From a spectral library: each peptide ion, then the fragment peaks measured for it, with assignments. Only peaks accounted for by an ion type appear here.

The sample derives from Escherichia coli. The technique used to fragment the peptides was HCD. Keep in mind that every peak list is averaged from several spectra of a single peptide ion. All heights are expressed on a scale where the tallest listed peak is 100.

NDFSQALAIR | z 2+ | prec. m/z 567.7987
120.081: 100 [F immonium]
158.093: 8 [y1-NH3]
175.119: 39 [y1]
202.083: 28 [a2]
207.113: 13 [internal FS-CO]
216.098: 7 [internal SQ]
230.077: 52 [b2]
235.108: 17 [internal FS]
287.135: 7 [internal SQA]
288.203: 10 [y2]
359.241: 24 [y3]
360.119: 10 [b3-NH3]
377.146: 26 [b3]
472.326: 26 [y4]
543.363: 46 [y5]
654.393: 10 [y6-NH3]
671.420: 37 [y6]
741.424: 7 [y7-NH3]
758.453: 94 [y7]
905.524: 51 [y8]
Estimated confidence: 0.99

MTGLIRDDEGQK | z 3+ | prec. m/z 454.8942
101.071: 22 [Q immonium]
102.055: 20 [E immonium]
104.053: 93 [M immonium]
129.102: 95 [y1-H2O]
130.087: 45 [y1-NH3]
143.118: 15 [internal GL-CO]
147.113: 63 [y1]
158.092: 7 [internal GQ-CO]
159.077: 9 [internal TG]
171.113: 8 [internal GL]
186.088: 8 [internal GQ]
205.100: 46 [a2]
233.096: 17 [b2]
257.161: 8 [y2-H2O]
258.145: 16 [y2-NH3]
272.160: 8 [internal TGL]
315.167: 7 [y3-NH3]
332.193: 22 [y3]
443.224: 8 [y4-H2O]
461.235: 23 [y4]
480.741: 13 [y8++]
537.283: 9 [y9++]
557.281: 15 [y10-NH3++]
565.794: 85 [y10++]
607.312: 9 [y11-H2O++]
607.806: 18 [y11-NH3++]
616.317: 100 [y11++]
830.363: 6 [y7-NH3]
943.449: 6 [y8-NH3]
Estimated confidence: 0.99